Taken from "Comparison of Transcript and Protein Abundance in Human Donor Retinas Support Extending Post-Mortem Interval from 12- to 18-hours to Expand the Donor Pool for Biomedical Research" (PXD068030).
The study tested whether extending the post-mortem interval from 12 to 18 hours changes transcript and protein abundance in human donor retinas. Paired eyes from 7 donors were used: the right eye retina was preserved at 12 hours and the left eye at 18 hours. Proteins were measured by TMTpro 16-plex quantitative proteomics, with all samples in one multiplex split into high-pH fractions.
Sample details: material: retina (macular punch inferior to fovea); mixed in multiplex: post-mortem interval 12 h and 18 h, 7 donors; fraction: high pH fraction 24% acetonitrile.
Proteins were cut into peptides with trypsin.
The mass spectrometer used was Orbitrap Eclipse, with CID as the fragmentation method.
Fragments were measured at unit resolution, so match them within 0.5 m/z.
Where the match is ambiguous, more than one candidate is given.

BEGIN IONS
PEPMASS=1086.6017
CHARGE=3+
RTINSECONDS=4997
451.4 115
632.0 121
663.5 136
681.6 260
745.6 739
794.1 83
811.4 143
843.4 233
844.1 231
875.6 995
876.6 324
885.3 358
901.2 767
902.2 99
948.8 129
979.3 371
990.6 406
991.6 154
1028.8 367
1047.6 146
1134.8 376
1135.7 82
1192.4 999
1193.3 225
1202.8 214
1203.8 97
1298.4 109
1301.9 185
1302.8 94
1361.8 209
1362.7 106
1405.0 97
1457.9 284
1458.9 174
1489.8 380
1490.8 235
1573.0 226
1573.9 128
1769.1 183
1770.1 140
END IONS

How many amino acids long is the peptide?
The peptide is 24 residues long.

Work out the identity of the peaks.
b19^2 1192.4
y5 875.6
b13^2 901.2
b10^2 745.6
y6 990.6
b10 1489.8
b18^2 1134.8
b15^2 979.3
b16^2 1028.8
y14^2 885.3
y5 13C 876.6
y11 1457.9
b9^2 681.6
b10 13C 1490.8
b12^2 843.4
y12 1573.0
y8 1202.8
b9 1361.8
y9 1301.9
y14 1769.1
y11 13C 1458.9
y6 13C 991.6
b6 1047.6
b4 811.4
y14 13C 1770.1
y3 663.5
y12 13C 1573.9
b8^2 632.0
y1 451.4
b21^2 1298.4
b9 13C 1362.7
y8 13C 1203.8
y9 13C 1302.8
b11^2 794.1

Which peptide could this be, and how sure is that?
[+304.2071]-DYIDHVSQVQPVDGVVLVDPDLVK[+304.2071]
How sure: 99%
Competing matches: none found

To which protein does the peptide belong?
S-arrestin (SAG, P10523), residues 34 to 57.

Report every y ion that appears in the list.
y1, y3, y5, y6, y8, y9, y11, y12 and y14.

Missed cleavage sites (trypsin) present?
Missed sites: 0.

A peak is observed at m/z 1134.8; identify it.
It is b18^2 at m/z 1134.8: the first 18 residues (DYIDHVSQVQPVDGVVLV), charge 2+.